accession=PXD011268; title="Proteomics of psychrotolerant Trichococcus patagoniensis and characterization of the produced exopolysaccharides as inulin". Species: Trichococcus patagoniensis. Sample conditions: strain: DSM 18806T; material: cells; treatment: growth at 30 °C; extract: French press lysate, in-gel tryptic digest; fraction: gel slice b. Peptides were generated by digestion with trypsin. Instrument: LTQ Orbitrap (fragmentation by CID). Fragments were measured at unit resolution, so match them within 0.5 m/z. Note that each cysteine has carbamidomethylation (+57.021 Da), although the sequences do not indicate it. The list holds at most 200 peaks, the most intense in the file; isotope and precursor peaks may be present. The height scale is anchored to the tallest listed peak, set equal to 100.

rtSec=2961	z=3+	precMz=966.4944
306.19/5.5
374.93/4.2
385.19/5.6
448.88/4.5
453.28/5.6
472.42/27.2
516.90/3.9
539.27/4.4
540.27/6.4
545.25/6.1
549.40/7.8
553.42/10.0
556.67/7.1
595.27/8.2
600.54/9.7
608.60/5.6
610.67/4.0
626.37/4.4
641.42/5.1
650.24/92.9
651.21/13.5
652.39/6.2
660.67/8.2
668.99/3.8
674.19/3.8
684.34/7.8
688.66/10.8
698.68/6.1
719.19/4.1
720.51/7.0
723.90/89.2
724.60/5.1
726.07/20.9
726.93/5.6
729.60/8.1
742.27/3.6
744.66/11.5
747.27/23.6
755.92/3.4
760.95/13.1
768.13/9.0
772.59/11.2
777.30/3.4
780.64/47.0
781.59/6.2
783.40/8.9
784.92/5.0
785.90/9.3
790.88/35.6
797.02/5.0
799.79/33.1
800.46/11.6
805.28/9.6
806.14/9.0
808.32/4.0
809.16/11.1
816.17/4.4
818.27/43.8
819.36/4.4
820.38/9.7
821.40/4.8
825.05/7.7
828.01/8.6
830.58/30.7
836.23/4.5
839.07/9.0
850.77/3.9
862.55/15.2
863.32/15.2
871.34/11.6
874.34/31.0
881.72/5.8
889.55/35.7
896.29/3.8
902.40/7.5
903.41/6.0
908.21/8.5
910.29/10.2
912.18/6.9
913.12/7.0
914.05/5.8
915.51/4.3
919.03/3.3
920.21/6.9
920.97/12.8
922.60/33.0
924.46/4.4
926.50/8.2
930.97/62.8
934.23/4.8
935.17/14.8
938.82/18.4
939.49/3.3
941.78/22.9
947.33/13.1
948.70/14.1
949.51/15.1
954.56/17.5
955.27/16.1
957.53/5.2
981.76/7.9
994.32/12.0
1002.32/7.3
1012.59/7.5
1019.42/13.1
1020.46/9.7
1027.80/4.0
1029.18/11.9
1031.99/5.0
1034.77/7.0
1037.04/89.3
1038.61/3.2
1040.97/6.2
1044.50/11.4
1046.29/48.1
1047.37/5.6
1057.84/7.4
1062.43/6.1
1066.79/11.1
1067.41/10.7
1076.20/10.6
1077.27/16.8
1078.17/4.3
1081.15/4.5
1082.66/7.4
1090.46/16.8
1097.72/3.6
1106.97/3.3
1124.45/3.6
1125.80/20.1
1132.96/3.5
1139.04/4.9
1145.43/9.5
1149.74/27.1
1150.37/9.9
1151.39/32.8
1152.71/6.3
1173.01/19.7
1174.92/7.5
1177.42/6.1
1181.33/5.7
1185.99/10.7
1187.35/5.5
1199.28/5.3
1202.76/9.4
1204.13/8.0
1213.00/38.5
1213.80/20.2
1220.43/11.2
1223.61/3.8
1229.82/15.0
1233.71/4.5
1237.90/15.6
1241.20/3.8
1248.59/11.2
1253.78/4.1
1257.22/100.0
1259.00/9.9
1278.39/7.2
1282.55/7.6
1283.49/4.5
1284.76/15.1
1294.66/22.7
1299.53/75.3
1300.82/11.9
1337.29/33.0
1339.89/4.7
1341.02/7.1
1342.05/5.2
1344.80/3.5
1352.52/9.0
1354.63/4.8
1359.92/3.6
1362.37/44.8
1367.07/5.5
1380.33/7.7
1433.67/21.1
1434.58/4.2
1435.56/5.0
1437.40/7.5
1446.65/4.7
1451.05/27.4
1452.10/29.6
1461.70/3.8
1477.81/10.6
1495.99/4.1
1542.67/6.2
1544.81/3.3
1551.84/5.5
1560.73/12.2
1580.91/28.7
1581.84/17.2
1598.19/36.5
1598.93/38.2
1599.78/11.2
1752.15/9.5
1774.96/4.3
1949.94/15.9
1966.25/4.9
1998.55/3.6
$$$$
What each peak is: {"385.19": "y3 +PIR", "747.27": "y6 +M(+15.99)QS", "818.27": "y7 +A", "1046.29": "y9 +DI", "1145.43": "y10 +V", "1299.53": "y12 +PG", "650.24": "y12^2", "1446.65": "y13 +F", "723.90": "y13^2", "1560.73": "y14 +N", "780.64": "y14^2", "830.58": "y15^2 +V", "874.34": "y16^2 +S", "930.97": "y17^2 +N", "1037.04": "y19^2 +IV", "1173.01": "y22^2 +TGN", "1237.90": "y23^2 +E", "1151.39": "b10", "799.79": "b14^2", "926.50": "b17^2 +PGV", "1076.20": "b20^2 +DIA", "1149.74": "b21^2 +M(+15.99)", "1257.22": "b23^2 +QS", "1362.37": "b25^2 +PI", "1019.42": "b9-H2O", "1220.43": "b11-H2O", "790.88": "b14-H2O^2", "910.29": "a8", "819.36": "y7 M+1", "1020.46": "b9-H2O M+1", "1047.37": "y9 M+1"}
Proposed peptide: YFLETGNIVNSVNFPGVDIAM(+15.99)QSPIR
Assignment confidence: confident
Molecular formula: C130H201N33O40S; Theoretical neutral mass: 2896.4429 Da; Error: +6.4 ppm; Share of listed intensity explained: 39%; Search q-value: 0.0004; From protein: D-3-phosphoglycerate dehydrogenase (C8U37_105167, A0A2T5IN82); Organism: Trichococcus patagoniensis; Neutral mass: 2896.461 Da